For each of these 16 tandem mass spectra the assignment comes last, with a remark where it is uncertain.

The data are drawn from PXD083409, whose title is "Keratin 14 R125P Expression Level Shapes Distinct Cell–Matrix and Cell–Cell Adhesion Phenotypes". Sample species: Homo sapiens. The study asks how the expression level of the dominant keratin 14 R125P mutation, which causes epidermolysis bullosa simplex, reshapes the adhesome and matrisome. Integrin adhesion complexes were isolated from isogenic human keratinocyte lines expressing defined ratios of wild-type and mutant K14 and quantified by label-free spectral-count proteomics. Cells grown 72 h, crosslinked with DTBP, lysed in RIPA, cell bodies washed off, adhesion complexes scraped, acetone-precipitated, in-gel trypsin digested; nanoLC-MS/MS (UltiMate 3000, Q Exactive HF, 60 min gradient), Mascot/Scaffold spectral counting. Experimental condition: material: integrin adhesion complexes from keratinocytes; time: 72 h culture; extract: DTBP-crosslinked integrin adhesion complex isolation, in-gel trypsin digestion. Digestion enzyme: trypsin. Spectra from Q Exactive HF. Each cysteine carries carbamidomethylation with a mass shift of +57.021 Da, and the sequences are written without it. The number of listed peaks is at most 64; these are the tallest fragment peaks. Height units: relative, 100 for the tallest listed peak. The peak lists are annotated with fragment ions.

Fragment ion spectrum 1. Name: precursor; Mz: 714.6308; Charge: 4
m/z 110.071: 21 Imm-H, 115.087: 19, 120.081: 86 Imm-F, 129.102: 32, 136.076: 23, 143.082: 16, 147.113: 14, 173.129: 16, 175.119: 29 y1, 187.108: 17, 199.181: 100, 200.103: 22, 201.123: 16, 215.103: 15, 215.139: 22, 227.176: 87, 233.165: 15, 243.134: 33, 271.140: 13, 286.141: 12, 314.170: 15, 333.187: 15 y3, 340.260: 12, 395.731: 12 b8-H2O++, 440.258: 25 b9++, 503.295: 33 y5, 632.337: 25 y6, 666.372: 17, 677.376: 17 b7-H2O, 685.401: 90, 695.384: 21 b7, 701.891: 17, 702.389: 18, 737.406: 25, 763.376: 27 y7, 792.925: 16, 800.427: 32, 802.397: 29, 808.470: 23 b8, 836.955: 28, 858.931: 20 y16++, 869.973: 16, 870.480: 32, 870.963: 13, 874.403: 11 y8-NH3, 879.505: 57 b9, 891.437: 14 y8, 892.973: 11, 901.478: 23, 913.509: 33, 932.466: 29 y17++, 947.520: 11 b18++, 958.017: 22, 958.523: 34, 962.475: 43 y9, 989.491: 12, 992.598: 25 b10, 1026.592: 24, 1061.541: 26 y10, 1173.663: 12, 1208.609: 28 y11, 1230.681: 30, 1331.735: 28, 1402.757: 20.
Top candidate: LRPGSPSLALFLSNGHFVAQMEGLGTR [99%]
Calculated mass: 2854.4912 Da | Source protein: Laminin subunit alpha-5 (LAMA5, O15230) | Protein's organism: Homo sapiens | Order not fixed by the main ion series: L1-S7, L12-H16, G23-L24, G25-T26

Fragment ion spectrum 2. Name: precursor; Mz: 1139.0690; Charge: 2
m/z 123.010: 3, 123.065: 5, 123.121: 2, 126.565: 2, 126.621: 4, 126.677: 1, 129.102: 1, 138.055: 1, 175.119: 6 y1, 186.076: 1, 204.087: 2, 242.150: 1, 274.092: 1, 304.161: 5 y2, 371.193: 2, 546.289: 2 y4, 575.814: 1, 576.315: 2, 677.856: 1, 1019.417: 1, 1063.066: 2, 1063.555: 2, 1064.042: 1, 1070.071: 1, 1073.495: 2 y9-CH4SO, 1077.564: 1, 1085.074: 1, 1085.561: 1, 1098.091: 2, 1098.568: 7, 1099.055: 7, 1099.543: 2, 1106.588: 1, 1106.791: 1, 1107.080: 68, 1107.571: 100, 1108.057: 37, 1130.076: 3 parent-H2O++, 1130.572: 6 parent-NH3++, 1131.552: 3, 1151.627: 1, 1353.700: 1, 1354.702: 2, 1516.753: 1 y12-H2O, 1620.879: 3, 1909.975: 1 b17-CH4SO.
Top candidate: AKTQINSQLRPM(+15.99)MSELEER [35%]; or AKTQINSQLRPMM(+15.99)SELEER [25%]; or something else [40%]
The fragments leave the site open.

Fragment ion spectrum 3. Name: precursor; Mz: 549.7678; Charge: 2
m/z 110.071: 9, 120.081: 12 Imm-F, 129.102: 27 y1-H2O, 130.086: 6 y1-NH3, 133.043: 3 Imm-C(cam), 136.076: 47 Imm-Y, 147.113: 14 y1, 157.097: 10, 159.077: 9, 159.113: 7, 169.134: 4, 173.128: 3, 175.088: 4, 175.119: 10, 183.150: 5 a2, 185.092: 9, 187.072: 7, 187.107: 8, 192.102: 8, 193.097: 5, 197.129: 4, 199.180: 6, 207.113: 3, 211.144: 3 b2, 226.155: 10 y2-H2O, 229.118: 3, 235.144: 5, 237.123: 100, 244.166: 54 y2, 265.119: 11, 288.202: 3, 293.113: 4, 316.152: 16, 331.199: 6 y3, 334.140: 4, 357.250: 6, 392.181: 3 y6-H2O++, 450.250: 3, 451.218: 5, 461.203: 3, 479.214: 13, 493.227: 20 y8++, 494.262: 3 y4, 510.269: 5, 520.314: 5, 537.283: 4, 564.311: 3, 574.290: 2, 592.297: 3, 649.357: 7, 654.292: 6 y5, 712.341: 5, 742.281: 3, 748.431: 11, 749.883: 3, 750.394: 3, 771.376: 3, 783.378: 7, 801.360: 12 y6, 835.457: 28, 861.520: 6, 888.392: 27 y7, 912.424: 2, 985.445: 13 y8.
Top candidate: IPSFCYSPK [99%]
Calculated mass: 1097.5216 Da | Source protein: Tissue factor pathway inhibitor 2 (TFPI2, P48307) | Protein's organism: Homo sapiens | Order not fixed by the main ion series: none

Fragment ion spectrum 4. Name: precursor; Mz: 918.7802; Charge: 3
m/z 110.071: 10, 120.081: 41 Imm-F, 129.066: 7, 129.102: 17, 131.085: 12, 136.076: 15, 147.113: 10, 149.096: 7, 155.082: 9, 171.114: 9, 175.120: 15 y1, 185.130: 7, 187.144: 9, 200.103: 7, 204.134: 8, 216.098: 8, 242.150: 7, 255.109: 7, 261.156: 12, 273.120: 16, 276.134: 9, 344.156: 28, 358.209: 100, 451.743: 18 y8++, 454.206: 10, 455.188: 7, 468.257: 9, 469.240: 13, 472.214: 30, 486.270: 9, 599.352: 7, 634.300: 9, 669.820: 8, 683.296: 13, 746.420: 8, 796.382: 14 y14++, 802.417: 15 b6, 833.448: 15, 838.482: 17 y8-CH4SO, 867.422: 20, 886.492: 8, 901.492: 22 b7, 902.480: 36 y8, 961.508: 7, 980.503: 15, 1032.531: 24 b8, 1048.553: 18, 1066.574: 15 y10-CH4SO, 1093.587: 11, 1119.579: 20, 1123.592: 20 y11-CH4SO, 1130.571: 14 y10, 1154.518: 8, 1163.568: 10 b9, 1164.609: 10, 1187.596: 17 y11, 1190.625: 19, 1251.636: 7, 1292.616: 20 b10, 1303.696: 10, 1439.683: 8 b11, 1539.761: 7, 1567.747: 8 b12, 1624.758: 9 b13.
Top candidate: RFQLQEVMMEFQGPMPAGM(+15.99)LIER [90%]
Calculated mass: 2753.3162 Da | Source protein: Laminin subunit beta-3 (LAMB3, Q13751) | Protein's organism: Homo sapiens | Order not fixed by the main ion series: R1-E6, P14-M15, P16-E22

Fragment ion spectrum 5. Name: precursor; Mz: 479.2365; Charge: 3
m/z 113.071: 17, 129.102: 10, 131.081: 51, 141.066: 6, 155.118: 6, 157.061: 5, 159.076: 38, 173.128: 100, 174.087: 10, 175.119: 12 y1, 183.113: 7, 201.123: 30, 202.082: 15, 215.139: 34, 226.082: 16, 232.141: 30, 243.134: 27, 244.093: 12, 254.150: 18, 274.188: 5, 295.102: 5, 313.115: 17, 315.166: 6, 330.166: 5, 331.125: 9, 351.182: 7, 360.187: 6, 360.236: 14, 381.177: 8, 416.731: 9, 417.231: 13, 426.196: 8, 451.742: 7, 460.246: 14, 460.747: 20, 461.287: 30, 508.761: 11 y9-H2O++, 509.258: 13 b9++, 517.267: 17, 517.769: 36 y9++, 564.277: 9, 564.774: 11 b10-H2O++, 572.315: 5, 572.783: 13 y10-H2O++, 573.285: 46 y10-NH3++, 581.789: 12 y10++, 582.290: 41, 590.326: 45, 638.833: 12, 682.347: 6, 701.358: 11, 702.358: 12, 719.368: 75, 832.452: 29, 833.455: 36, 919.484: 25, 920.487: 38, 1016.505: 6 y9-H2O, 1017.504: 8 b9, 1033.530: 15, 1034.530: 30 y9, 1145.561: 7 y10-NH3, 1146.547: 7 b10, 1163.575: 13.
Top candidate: LCQSRTALSEDR [90%]
Calculated mass: 1434.6885 Da | Source protein: PAS domain-containing serine/threonine-protein kinase (PASK, Q96RG2) | Protein's organism: Homo sapiens | Order not fixed by the main ion series: L1-C2, S4-S9

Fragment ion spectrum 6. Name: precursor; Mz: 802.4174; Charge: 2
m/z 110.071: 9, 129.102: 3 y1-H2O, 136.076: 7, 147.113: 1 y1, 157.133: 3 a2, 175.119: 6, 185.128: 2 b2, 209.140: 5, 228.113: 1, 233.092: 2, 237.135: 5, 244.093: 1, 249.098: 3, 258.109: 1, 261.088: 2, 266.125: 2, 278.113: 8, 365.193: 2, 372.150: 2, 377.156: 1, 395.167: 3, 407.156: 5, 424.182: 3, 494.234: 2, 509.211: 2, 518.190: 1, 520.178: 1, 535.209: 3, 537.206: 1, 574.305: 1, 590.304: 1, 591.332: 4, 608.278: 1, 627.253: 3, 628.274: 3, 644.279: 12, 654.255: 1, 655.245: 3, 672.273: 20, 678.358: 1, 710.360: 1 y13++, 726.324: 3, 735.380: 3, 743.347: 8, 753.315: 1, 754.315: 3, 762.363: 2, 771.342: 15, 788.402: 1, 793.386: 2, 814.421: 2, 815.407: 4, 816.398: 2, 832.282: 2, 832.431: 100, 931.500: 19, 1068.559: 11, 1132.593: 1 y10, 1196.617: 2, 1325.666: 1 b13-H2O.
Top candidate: ALTDADNSVNKLTNK [60%]; or something else [40%]

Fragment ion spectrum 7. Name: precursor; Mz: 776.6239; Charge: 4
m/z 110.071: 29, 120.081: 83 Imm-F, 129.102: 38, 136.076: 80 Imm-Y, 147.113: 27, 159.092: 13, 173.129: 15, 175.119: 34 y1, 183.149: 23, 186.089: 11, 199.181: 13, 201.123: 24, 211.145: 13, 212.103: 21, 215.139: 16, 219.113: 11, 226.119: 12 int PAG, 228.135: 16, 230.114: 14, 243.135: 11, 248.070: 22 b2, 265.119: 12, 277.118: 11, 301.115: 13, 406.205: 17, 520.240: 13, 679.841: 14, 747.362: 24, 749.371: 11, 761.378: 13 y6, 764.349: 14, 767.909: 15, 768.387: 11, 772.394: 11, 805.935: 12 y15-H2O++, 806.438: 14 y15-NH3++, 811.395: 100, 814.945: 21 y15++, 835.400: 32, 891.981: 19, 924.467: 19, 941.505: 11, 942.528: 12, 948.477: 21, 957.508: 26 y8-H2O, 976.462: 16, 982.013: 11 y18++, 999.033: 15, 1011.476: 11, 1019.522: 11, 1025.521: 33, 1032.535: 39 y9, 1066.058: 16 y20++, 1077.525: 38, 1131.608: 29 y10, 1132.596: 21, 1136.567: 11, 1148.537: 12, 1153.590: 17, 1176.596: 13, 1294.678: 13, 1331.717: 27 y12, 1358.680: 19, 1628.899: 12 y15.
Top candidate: SCFEYTANPAGYNPSISIVGTLEAEKER [90%]
Calculated mass: 3102.4604 Da | Source protein: Integrin alpha-6 (ITGA6, P23229) | Protein's organism: Homo sapiens | Order not fixed by the main ion series: S1-C2, F3-N8, P9-A10, G11-N13, P14-I16, S17-I18, G20-L22, E23-E27

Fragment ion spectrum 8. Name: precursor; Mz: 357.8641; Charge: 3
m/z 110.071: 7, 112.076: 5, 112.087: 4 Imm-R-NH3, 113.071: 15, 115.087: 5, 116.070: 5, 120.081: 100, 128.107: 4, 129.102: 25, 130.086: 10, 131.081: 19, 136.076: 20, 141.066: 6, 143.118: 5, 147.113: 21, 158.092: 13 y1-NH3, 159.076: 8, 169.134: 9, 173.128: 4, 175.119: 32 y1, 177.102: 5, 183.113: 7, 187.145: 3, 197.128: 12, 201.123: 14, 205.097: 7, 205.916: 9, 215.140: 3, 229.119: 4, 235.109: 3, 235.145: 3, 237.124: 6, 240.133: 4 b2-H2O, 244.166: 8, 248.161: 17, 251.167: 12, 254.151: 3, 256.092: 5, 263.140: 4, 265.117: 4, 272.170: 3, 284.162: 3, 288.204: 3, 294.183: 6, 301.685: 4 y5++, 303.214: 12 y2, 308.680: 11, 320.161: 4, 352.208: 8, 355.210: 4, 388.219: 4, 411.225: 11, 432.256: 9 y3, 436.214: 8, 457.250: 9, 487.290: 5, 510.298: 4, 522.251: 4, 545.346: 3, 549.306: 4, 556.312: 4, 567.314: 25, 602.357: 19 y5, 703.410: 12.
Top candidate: KEPDAVEKR [90%]
Calculated mass: 1070.5720 Da | Source protein: Supervillin (SVIL, O95425) | Protein's organism: Homo sapiens | Order not fixed by the main ion series: K1-D4, A5-V6

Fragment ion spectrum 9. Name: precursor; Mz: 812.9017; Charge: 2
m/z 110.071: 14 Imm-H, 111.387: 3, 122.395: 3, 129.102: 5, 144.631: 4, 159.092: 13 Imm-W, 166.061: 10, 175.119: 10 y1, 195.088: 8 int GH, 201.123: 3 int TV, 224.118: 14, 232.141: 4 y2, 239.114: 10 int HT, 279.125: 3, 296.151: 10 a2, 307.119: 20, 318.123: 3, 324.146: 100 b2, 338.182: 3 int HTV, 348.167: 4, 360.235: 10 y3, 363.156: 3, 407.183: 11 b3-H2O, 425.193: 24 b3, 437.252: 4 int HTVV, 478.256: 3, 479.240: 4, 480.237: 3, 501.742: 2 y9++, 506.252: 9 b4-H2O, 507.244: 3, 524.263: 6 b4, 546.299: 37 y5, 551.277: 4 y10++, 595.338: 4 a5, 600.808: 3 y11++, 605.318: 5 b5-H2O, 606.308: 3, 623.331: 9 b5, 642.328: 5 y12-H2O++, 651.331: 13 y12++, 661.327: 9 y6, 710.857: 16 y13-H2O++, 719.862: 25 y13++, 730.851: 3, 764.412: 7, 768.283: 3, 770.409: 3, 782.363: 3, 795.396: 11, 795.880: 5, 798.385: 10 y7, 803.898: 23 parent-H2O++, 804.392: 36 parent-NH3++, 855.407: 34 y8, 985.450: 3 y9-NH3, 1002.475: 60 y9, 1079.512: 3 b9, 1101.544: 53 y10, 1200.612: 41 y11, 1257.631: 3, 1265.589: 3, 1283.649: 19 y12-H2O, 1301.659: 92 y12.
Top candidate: WHTVVFGHDGEKGR [99%]
Calculated mass: 1623.7906 Da | Source protein: Laminin subunit alpha-3 (LAMA3, Q16787) | Protein's organism: Homo sapiens | Order not fixed by the main ion series: G10-E11

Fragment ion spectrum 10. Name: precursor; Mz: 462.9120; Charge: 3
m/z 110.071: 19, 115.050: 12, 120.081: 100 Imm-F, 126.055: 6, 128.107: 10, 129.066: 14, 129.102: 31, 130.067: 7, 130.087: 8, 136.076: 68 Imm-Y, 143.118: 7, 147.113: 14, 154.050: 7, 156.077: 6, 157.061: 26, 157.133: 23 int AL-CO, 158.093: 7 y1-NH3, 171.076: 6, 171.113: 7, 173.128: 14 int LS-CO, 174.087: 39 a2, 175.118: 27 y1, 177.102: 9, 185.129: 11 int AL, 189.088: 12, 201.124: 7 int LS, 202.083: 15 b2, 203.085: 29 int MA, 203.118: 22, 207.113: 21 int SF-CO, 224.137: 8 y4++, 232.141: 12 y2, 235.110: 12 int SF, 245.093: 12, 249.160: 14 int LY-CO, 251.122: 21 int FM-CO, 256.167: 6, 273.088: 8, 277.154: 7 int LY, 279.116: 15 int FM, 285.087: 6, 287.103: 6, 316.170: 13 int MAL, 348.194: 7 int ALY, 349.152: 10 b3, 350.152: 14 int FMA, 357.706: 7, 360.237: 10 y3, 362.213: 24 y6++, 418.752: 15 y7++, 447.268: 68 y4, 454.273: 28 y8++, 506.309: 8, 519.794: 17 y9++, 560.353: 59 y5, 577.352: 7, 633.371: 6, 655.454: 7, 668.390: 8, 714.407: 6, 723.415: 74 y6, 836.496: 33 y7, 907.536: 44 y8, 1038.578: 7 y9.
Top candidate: NSFMALYLSKGR [99%]
Calculated mass: 1385.7126 Da | Source protein: Laminin subunit alpha-3 (LAMA3, Q16787) | Protein's organism: Homo sapiens | Order not fixed by the main ion series: N1-S2

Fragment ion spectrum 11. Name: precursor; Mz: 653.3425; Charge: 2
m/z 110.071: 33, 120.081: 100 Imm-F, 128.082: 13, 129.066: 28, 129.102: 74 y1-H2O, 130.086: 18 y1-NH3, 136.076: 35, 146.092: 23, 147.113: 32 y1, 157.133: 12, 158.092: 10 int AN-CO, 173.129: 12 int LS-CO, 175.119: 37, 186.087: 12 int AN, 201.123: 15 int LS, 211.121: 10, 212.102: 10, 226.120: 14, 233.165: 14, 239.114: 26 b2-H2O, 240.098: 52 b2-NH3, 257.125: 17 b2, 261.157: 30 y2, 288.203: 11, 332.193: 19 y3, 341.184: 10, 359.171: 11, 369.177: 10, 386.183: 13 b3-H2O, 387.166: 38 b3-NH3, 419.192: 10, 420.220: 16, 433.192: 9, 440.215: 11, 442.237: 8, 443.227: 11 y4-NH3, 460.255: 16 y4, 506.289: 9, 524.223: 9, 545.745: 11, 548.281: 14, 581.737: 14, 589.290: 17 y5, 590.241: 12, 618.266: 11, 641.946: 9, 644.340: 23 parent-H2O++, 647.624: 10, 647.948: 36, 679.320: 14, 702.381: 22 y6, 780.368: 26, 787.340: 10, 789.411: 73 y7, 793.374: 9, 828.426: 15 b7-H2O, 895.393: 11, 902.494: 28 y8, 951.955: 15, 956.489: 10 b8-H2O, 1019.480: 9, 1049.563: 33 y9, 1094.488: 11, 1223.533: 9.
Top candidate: QQFLSLEQANK [99%]
Calculated mass: 1304.6725 Da | Source protein: Mitotic interactor and substrate of PLK1 (MISP, Q8IVT2) | Protein's organism: Homo sapiens | Order not fixed by the main ion series: none

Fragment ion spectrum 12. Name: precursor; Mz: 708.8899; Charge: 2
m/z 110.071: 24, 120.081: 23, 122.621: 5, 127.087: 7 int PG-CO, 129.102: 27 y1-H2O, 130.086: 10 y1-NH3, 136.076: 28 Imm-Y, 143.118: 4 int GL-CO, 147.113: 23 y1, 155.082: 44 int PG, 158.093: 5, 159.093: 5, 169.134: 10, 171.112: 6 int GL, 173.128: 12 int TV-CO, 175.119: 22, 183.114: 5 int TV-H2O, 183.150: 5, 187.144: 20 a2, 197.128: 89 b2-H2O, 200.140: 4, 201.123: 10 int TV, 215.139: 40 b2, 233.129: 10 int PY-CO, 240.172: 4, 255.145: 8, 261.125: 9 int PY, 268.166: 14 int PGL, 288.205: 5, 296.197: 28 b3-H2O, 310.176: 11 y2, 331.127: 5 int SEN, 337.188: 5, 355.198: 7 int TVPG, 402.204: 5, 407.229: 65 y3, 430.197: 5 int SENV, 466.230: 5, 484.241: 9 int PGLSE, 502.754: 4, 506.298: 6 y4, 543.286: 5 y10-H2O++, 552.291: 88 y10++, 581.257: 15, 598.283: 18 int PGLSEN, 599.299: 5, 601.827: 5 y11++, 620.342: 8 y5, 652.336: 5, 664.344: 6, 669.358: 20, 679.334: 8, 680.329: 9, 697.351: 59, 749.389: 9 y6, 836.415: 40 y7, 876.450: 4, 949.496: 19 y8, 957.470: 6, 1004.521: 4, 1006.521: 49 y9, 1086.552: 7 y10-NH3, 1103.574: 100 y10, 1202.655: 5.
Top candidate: LTVPGLSENVPYK [99%]
Calculated mass: 1415.7660 Da | Source protein: Integrin beta-4 (ITGB4, P16144) | Protein's organism: Homo sapiens | Order not fixed by the main ion series: L1-T2

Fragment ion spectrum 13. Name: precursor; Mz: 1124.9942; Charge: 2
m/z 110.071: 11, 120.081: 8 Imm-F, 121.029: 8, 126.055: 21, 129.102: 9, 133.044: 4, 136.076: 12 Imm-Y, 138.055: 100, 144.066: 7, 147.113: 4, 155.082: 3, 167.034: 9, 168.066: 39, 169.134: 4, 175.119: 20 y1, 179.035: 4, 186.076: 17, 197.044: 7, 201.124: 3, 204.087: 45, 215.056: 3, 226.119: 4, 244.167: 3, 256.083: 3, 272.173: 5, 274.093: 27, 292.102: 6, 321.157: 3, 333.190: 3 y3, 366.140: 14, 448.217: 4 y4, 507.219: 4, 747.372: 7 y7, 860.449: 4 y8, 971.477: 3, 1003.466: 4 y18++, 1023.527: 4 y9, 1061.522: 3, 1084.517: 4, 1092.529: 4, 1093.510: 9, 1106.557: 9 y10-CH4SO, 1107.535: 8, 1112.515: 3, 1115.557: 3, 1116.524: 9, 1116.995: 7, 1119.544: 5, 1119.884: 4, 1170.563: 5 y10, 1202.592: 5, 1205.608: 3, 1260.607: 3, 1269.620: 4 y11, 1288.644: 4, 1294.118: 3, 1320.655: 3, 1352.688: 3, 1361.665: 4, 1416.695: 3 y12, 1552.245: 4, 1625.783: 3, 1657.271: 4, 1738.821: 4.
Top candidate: ENGGTENMFVM(+15.99)YLGNKDASR [90%]
Calculated mass: 2247.9889 Da | Source protein: Laminin subunit alpha-3 (LAMA3, Q16787) | Protein's organism: Homo sapiens | Order not fixed by the main ion series: E1-N2, G3-M8, G14-K16, A18-S19

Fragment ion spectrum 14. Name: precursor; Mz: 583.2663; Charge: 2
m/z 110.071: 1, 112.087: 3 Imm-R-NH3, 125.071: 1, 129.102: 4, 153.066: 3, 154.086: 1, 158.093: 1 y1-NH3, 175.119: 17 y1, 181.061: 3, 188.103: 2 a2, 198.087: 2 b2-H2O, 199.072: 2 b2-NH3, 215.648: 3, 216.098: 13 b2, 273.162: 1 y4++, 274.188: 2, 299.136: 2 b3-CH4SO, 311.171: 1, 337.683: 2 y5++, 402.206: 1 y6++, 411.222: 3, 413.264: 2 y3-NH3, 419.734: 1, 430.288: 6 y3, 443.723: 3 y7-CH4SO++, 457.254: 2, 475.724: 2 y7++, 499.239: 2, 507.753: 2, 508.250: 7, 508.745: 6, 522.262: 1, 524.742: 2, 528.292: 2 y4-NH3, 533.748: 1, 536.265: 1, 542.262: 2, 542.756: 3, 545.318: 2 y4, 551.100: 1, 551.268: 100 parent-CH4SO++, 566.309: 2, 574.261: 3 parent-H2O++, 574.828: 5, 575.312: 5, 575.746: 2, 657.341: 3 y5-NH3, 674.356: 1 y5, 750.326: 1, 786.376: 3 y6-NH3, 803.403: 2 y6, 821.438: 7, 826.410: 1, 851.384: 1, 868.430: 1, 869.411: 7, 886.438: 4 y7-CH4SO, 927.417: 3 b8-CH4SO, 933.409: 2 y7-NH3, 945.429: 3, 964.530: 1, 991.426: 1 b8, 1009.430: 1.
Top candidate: SQM(+15.99)EEDVRR [99%]
Calculated mass: 1164.5193 Da | Source protein: Laminin subunit beta-3 (LAMB3, Q13751) | Protein's organism: Homo sapiens | Order not fixed by the main ion series: S1-Q2, V7-R8

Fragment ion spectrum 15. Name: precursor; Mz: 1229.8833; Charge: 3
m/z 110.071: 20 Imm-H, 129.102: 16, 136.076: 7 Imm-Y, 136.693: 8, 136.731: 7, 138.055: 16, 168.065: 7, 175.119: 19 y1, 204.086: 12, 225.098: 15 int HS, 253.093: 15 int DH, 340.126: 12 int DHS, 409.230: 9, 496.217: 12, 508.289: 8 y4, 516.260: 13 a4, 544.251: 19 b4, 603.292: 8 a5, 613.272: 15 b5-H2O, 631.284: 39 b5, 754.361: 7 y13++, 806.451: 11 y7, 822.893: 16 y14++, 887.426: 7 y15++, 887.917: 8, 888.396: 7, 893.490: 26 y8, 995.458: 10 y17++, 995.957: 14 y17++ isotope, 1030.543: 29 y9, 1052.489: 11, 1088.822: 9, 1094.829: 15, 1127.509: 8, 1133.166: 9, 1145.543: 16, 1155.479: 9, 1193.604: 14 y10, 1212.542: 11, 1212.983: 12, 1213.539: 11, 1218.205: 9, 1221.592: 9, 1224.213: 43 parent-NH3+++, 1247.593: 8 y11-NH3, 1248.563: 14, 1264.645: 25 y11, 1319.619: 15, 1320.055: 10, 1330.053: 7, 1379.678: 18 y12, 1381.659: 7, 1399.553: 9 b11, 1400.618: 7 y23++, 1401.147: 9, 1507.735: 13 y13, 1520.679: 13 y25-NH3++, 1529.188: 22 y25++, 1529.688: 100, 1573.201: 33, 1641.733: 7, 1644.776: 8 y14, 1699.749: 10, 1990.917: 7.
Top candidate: YKDHSPCYGYQWLSEEHQDAYHSANLVFSR [99%]
Calculated mass: 3686.6273 Da | Source protein: Alpha-2-macroglobulin (A2M, Q7SIH1) | Protein's organism: Bos taurus | Order not fixed by the main ion series: Y1-H4, P6-C7, Y8-Q11, W12-L13, S14-E15, A24-L26, V27-S29

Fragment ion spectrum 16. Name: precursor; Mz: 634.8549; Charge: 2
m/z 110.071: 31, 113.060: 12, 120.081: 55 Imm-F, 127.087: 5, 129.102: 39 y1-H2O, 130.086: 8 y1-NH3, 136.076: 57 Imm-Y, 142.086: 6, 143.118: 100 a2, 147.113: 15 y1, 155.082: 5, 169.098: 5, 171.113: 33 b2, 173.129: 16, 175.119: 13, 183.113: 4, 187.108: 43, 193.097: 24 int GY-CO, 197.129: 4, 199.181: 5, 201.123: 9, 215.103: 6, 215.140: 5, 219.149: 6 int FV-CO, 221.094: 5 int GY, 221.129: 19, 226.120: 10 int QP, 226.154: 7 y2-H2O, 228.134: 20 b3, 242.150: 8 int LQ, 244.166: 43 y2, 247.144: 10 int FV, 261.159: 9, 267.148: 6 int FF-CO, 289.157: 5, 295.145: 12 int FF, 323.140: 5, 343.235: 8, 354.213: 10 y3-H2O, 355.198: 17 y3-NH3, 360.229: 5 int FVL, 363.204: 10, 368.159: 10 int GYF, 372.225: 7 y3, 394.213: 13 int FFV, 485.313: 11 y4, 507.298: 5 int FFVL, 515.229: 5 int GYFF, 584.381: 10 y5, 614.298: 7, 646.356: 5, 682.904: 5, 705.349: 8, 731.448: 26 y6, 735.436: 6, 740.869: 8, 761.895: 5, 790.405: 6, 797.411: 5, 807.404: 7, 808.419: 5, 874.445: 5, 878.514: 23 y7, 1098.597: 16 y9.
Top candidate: GIGYFFVLQPK [99%]
Calculated mass: 1267.6965 Da | Source protein: A disintegrin and metalloproteinase with thrombospondin motifs 1 (ADAMTS1, Q9UHI8) | Protein's organism: Homo sapiens | Order not fixed by the main ion series: G1-I2